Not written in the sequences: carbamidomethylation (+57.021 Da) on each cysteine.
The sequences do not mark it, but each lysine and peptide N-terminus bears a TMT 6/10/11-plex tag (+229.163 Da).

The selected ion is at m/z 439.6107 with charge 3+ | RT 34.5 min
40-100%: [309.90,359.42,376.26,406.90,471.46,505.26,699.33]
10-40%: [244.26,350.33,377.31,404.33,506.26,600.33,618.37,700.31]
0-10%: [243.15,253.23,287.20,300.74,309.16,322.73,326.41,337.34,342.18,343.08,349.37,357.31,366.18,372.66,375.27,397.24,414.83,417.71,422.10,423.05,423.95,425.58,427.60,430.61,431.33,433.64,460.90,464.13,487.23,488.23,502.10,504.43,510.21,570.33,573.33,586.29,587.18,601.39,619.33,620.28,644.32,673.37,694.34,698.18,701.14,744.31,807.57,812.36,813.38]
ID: VDGVVLEK
Chance of being right: 95%
Lower-ranked matches: none found
Molecular formula: C54[13C]8H107N11[15N]2O17; Theoretical neutral mass: 1315.8117 Da; Error: -1.1 ppm; Share of listed intensity explained: 75%; Bond coverage: 4 of 7; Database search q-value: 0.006; Stretches of unproven order: V1-V4
Fragment ions: 406.90 [b6 2+], 505.26 [y2], 376.26 [y1], 699.33 [b5], 359.42 [y4 2+], 309.90 [y3 2+], 471.46 [b7 2+], 600.33 [b4], 350.33 [b5 2+], 700.31 [b5 13C], 506.26 [y2 13C], 618.37 [y3], 377.31 [y1 13C], 601.39 [b4 13C], 619.33 [y3 13C], 487.23 [y2-H2O]

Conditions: The sample was taken from Homo sapiens. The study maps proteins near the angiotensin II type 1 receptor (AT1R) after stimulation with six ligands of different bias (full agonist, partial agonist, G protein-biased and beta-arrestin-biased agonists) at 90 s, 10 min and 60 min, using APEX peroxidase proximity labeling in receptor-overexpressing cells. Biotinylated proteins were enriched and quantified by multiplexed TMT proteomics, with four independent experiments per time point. Recorded for this sample: material: cells (streptavidin-enriched proximity-labeled proteins); genotype: doxycycline-inducible AT1R-APEX overexpression; extract: biotin-streptavidin enrichment; method: TMT multiplexed labeling, Orbitrap. Proteolysis was carried out with trypsin. The method of fragmentation was CID. Expect fragment mass errors of up to 0.5 m/z.